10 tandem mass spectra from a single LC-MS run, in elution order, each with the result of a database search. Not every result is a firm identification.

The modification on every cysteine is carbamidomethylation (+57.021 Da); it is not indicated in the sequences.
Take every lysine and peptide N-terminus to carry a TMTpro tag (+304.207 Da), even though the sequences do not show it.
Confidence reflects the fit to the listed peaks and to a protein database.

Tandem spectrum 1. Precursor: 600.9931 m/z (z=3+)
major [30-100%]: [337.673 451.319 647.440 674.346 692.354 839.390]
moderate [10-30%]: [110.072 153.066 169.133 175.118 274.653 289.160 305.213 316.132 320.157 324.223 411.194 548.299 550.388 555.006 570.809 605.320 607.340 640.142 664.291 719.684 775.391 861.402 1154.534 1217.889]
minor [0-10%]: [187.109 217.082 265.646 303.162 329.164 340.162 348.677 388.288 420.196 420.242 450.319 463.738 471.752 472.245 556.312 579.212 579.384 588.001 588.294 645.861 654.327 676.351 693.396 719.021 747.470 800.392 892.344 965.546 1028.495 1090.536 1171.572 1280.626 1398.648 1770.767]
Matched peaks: 451.319 is y1, 550.388 is y2, 647.440 is y3, 324.223 is y3^2, 420.242 is b1, 548.299 is b2, 605.320 is b3, 692.354 is b4, 839.390 is b5, 1154.534 is b8, 588.294 is b3-NH3, 674.346 is b4-H2O, 775.391 is b5-CH4SO, 1090.536 is b8-CH4SO, 187.109 is internal-VS, 217.082 is internal-SE, 305.213 is cleaved tag
First choice: N(deam)QGSM(ox)VSEPVK
Posterior probability: 0.98
Precursor mass error: -0.5 ppm

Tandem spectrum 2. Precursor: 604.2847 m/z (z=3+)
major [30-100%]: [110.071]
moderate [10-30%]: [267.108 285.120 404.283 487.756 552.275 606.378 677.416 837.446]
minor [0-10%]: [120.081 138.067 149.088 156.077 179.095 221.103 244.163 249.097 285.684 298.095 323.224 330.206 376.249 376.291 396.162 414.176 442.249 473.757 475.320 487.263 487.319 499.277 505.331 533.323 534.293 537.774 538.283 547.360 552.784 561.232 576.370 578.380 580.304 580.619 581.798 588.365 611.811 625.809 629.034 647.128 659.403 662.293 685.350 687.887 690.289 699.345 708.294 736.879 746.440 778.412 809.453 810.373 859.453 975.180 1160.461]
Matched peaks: 285.120 is y2, 561.232 is y4, 708.294 is y5, 404.283 is b1, 505.331 is b2, 606.378 is b3, 677.416 is b4, 837.446 is b5, 487.756 is b6^2, 552.275 is b7^2, 625.809 is b8^2, 699.345 is b9^2, 267.108 is y2-H2O, 690.289 is y5-H2O, 487.319 is b2-H2O, 588.365 is b3-H2O, 659.403 is b4-H2O, 376.291 is a1, 578.380 is a3, 809.453 is a5, 298.095 is internal-CH, 414.176 is internal-HEF, 110.071 is imm H, 120.081 is imm F
First choice: VTTACHEFFEHE
Posterior probability: 0.99
Precursor mass error: +0.3 ppm | Cleavage: one end was not made by the enzyme

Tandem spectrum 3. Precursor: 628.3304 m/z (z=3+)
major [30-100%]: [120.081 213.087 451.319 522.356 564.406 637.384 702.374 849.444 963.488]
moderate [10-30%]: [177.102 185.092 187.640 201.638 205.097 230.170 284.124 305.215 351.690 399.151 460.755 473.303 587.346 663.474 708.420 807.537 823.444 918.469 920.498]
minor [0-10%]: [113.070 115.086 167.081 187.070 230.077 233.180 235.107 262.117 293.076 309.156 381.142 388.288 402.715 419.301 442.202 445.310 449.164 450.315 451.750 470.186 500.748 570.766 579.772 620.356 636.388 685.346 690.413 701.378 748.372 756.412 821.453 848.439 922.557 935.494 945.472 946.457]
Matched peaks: 451.319 is y1, 522.356 is y2, 637.384 is y3, 708.420 is y4, 823.444 is y5, 920.498 is y6, 460.755 is y6^2, 473.303 is b2, 587.346 is b3, 702.374 is b4, 849.444 is b5, 963.488 is b6, 620.356 is y3-NH3, 690.413 is y4-H2O, 451.750 is y6-H2O^2, 685.346 is b4-NH3, 945.472 is b6-H2O, 946.457 is b6-NH3, 445.310 is a2, 935.494 is a6, 185.092 is internal-PD-CO, 187.070 is internal-DA, 213.087 is internal-PD, 230.077 is internal-ND, 262.117 is internal-FN, 284.124 is internal-PDA, 399.151 is internal-PDAD, 470.186 is internal-PDADA, 120.081 is imm F, 305.215 is cleaved tag
First choice: PANDFNPDADAK
Posterior probability: 0.99
Precursor mass error: -1.3 ppm

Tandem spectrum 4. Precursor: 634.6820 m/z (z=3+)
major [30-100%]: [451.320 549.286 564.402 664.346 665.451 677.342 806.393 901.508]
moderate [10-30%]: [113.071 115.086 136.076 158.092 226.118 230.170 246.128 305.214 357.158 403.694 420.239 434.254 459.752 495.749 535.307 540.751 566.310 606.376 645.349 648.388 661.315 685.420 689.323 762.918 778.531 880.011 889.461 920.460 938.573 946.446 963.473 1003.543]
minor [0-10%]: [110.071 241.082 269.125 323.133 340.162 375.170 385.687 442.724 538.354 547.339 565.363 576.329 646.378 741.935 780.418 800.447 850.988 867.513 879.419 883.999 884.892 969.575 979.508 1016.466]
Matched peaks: 451.320 is y1, 564.402 is y2, 665.451 is y3, 778.531 is y4, 938.573 is y5, 420.239 is b1, 549.286 is b2, 963.473 is b5, 946.446 is b5-NH3, 357.158 is internal-CIT-H2O, 375.170 is internal-CIT, 305.214 is cleaved tag
First choice: DEQ(deam)ERCITIK selected as M+1
Posterior probability: 0.85

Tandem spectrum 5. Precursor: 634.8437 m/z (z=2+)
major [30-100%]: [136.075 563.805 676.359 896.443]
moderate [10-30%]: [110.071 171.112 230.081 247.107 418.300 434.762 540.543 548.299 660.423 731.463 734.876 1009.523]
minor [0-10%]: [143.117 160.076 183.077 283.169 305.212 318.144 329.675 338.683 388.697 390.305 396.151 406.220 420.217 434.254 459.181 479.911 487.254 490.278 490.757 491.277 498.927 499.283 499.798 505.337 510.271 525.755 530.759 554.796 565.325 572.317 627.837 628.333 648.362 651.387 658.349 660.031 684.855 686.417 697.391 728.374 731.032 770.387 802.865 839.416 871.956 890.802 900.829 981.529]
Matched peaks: 434.254 is b1, 491.277 is b2, 548.299 is b3, 676.359 is b4, 839.416 is b5, 896.443 is b6, 1009.523 is b7, 658.349 is b4-H2O, 648.362 is a4, 981.529 is a7, 136.075 is imm Y, 305.212 is cleaved tag
First choice: EGGQYGLVAA
Posterior probability: 0.99
Precursor mass error: -0.4 ppm | Cleavage: one end was not made by the enzyme

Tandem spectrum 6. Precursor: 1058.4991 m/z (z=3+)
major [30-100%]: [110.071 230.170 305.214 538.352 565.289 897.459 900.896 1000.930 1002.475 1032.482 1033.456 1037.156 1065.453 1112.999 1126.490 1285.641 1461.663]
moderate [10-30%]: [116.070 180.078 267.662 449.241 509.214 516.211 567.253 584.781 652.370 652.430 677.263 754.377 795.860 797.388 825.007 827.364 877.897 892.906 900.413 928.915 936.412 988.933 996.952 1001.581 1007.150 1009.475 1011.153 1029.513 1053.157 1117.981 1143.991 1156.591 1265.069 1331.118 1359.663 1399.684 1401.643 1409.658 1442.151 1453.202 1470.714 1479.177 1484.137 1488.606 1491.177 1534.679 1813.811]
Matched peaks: 538.352 is y2, 897.459 is b5, 1534.679 is b11, 900.896 is b13^2, 936.412 is b14^2, 1000.930 is b15^2, 1065.453 is b16^2, 827.364 is b12-H2O^2, 516.211 is internal-AEEW, 110.071 is imm H, 305.214 is cleaved tag
First choice: TQYEAM(ox)ASSNMHEAEEWYRSK selected as M+1
Posterior probability: 0.25
Other candidates: TQYEAMASSNM(ox)HEAEEWYRSK selected as M+1 [0.10]
The peaks do not settle the modification site.

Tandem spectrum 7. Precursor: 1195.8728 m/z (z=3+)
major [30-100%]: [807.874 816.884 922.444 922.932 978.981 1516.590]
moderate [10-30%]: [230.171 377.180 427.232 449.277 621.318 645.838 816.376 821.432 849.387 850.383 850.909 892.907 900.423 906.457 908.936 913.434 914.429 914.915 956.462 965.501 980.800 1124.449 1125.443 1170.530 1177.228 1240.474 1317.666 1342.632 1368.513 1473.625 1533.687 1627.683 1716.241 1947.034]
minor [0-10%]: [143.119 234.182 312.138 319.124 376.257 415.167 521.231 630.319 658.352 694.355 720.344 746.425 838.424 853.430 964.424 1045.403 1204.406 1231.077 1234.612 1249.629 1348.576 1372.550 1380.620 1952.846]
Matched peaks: 720.344 is y6, 849.387 is y7, 964.424 is y8, 1124.449 is y9, 1368.513 is y11, 1952.846 is y16, 449.277 is b2^2, 630.319 is b5^2, 816.884 is b9^2, 922.444 is b11^2, 978.981 is b12^2, 1231.077 is b16^2, 621.318 is b5-H2O^2, 807.874 is b9-H2O^2, 913.434 is b11-H2O^2, 850.383 is y7 iso1, 1125.443 is y9 iso1
First choice: KCDCSGNSDPNLIFEDCDEVTGQCR selected as M+1
Posterior probability: 0.90

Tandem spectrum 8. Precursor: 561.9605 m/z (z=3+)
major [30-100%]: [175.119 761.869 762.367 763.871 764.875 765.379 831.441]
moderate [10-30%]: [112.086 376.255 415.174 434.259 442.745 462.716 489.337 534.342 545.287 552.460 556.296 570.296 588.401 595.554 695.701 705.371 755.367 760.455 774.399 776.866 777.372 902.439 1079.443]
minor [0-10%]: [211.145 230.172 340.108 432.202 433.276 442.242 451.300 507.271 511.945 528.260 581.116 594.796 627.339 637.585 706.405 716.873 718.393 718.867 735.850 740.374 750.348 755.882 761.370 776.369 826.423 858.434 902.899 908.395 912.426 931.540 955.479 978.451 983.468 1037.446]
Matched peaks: 175.119 is y1, 432.202 is y3, 545.287 is y4, 462.716 is y7^2, 376.255 is b1, 489.337 is b2, 588.401 is b3, 760.455 is b5, 415.174 is y3-NH3, 528.260 is y4-NH3, 777.372 is y6-H2O, 1079.443 is y9-NH3, 112.086 is imm R-NH3
First choice: ALVGDEVELPCR with a sodium ion in place of a proton (+21.982 Da); the site is not settled
Posterior probability: 0.90

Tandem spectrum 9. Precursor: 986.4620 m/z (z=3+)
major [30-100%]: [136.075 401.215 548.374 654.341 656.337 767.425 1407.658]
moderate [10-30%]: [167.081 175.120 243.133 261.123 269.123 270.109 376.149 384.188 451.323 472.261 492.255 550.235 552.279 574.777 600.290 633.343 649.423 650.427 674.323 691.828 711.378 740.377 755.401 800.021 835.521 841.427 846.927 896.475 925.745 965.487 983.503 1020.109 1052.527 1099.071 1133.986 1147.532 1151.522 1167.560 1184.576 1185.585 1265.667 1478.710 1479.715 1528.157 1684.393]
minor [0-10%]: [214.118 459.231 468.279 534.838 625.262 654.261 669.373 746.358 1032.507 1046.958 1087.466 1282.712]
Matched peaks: 175.120 is y1, 401.215 is y3, 472.261 is y4, 656.337 is y6, 755.401 is y7, 1032.507 is y9, 1147.532 is y10, 1407.658 is y12, 1478.710 is y13, 468.279 is b1, 654.341 is b3, 767.425 is b4, 896.475 is b5, 983.503 is b6, 1184.576 is b8, 384.188 is y3-NH3, 965.487 is b6-H2O, 1052.527 is b7-H2O, 1167.560 is b8-NH3, 243.133 is internal-IE, 261.123 is internal-PY, 376.149 is internal-PYD, 136.075 is imm Y, 1185.585 is b8 iso1, 1479.715 is y13 iso1
First choice: YADIESSNYMAPYDNYVPSAPER selected as M+1
Posterior probability: 0.99

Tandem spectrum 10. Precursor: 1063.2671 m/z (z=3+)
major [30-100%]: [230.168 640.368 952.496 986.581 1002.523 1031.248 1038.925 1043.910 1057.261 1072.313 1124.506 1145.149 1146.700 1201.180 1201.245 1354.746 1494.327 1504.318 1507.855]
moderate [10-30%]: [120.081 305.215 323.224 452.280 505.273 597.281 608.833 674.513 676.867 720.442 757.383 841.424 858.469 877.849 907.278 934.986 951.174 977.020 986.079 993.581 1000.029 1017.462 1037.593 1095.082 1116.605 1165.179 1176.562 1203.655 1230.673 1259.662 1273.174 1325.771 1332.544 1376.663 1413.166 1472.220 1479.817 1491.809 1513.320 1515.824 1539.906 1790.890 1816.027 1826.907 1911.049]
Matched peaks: 1146.700 is y8, 720.442 is y10^2, 986.079 is y15^2, 1165.179 is y19^2, 452.280 is b1, 640.368 is b3, 858.469 is b5, 1002.523 is b7, 1273.174 is b21-NH3^2, 1057.261 is prec-NH3^3, 120.081 is imm F, 305.215 is cleaved tag, 986.581 is y15^2 iso1
First choice: FSTFAGSITGPLYTHRPPITISSK selected as M+1
Posterior probability: 0.70

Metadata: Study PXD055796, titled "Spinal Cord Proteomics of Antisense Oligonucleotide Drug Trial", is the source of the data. Sample species: Homo sapiens. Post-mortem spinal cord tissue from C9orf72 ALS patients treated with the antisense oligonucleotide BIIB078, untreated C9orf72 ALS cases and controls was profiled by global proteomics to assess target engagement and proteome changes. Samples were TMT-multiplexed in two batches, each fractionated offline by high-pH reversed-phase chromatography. Recorded for this sample: run type: fraction series; material: spinal cord tissue; extract: high-pH reversed-phase peptide fraction; fraction: 55. Digestion protease: trypsin. Fragmentation: HCD; instrument: Orbitrap Astral.